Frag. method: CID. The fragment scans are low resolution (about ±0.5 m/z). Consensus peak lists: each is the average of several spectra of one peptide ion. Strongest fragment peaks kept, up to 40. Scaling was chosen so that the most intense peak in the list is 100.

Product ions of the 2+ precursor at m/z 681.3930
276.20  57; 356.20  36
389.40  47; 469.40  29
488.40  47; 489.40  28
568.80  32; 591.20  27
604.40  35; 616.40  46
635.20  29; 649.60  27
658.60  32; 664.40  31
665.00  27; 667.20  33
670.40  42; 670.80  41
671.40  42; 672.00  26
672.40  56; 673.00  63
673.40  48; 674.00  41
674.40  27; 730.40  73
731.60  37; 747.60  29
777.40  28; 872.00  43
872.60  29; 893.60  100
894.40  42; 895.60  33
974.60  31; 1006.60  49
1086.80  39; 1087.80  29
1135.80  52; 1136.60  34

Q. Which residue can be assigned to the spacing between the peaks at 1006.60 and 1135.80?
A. The gap amounts to 129.20; the matching residue is glutamate (E) at residue mass 129.04.

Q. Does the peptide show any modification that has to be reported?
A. No modification to report.

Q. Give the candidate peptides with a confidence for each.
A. IIELYNQVLTR - confident, 99%

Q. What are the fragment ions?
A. 893.60 is y7, 730.40 is y6, 276.20 is y2, 672.40 is precursor-H2O²⁺, 1135.80 is y9, 1006.60 is y8, 389.40 is y3, 488.40 is y4, 616.40 is y5, 894.40 is y7 isotope, 1086.80 is b9, 731.60 is y6 isotope, 356.20 is b3, 469.40 is b4, 1087.80 is b9 isotope